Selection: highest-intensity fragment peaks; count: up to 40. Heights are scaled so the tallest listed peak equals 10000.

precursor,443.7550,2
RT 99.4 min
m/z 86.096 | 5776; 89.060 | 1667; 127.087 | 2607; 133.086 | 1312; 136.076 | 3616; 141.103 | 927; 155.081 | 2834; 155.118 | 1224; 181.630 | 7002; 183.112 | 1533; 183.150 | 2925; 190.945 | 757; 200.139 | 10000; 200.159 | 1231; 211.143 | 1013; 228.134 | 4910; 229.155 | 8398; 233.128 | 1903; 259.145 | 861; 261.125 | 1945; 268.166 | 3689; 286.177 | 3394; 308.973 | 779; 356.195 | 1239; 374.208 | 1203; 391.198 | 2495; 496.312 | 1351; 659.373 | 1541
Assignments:
229.16 → y2 +PL
286.18 → y3 +G
496.31 → y5 +PI
659.37 → y6 +Y
228.13 → b2 +NI
391.20 → b3 +Y
211.14 → y2-18
268.17 → y3-18
200.14 → a2
127.09 → int GP-28
155.08 → int GP
233.13 → int YP-28
261.13 → int YP
374.21 → int IYP
86.10 → imm L/I
136.08 → imm Y
Sequences that fit:
- NIYPIGPL | fairly confident, 95%
Formula: C43H67N9O11 | Matched intensity: 73% | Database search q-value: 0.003 | Measured neutral mass: 885.495 Da | Order not shown by the fragments: N1-I2, P4-I5, P7-L8

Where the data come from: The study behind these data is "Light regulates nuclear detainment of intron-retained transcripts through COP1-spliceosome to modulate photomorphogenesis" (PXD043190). Biological source: Arabidopsis thaliana. Experimental condition: genotype: DCS1 overexpression (YFP tag); treatment: immunoprecipitation bait DCS1 (YFP tag). The digestion used trypsin. Fragment spectra were generated by HCD and measured on Orbitrap Fusion.